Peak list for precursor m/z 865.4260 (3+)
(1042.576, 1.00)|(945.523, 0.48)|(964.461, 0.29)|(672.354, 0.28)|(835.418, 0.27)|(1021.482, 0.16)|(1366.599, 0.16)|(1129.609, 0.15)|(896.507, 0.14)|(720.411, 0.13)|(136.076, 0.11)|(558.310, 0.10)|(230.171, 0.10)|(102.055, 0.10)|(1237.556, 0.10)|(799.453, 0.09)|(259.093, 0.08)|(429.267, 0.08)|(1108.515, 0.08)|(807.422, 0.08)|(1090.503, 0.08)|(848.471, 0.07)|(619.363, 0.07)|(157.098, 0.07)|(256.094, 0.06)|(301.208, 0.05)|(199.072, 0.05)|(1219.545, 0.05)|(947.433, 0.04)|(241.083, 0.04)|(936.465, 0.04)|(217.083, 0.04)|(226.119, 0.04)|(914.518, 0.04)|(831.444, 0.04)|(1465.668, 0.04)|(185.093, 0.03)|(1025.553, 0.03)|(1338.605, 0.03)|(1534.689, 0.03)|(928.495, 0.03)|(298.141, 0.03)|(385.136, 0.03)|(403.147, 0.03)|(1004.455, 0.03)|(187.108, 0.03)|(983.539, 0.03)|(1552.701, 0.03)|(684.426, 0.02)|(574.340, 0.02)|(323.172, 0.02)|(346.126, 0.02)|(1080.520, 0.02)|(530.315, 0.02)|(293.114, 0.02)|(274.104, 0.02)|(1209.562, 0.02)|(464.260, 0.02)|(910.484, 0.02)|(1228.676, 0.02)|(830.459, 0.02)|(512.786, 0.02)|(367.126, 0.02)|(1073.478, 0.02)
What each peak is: y3 +K[+229.1629]DQ 619.36, y4 +T 720.41, y5 +Q 848.47, y6 +P 945.52, y7 +P 1042.58, y8 +S 1129.61, y9 +V 1228.68, b1 +[+229.1629]-A 301.21, b2 +Q 429.27, b3 +E 558.31, b4 +N 672.35, b5 +Y 835.42, b6 +E 964.46, b7 +G 1021.48, b8 +S 1108.52, b9 +E 1237.56, b10 +E 1366.60, b11 +V 1465.67, b12 +S 1552.70, y5-H2O 830.46, y5-NH3 831.44, y6-NH3 928.50, y6-H2O²⁺ 464.26, y7-NH3 1025.55, y7-H2O²⁺ 512.79, b6-NH3 947.43, b7-NH3 1004.46, b8-H2O 1090.50, b9-H2O 1219.55, b12-H2O 1534.69, a3 530.32, a5 807.42, a6 936.47, a8 1080.52, a9 1209.56, a10 1338.61, int SP-CO 157.10, int SP 185.09, int VS 187.11, int SE-H2O 199.07, int SE 217.08, int PQ 226.12, int EE-H2O 241.08, int EGS-H2O 256.09, int EE 259.09, int EGS 274.10, int YE 293.11, int PPQ 323.17, int SEE 346.13, int EGSE 403.15, int TK[+229.1629]D 574.34, int PQTK[+229.1629] 684.43, int PQTK[+229.1629]D 799.45, int PPQTK[+229.1629]D 896.51, imm(E) 102.06, imm(Y) 136.08, whole tag 230.17
Top hit: [+229.1629]-AQENYEGSEEVSPPQTK[+229.1629]DQ, probability 0.99
Mods: a TMT 6/10/11-plex tag on the N-terminus and a TMT 6/10/11-plex tag on K17
Chemical formula: C104[13C]8H174N26[15N]2O42
Calculated mass: 2593.2549 Da
Intensity explained: 97%
Bonds covered: 16 of 18
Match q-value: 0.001
Order not shown by the fragments: K17-Q19

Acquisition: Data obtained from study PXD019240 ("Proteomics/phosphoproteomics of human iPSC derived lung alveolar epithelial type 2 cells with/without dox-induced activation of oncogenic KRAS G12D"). Source organism: Homo sapiens. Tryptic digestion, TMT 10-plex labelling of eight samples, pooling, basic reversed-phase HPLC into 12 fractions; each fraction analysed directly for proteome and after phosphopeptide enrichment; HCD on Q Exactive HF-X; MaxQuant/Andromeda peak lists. Sample conditions: strain: iPSC line with NKX2-1 GFP and SFTPC tdTomato reporters; material: iPSC-derived alveolar epithelial type 2 cells; genotype: doxycycline-inducible KRAS G12D in AAVS1; extract: whole proteome; tmt mix: doxycycline vs vehicle. The protease used was trypsin. The instrument in this experiment was Q Exactive HF-X. The peak lists were processed by MaxQuant, which moves fragments of known charge to their 1+ m/z.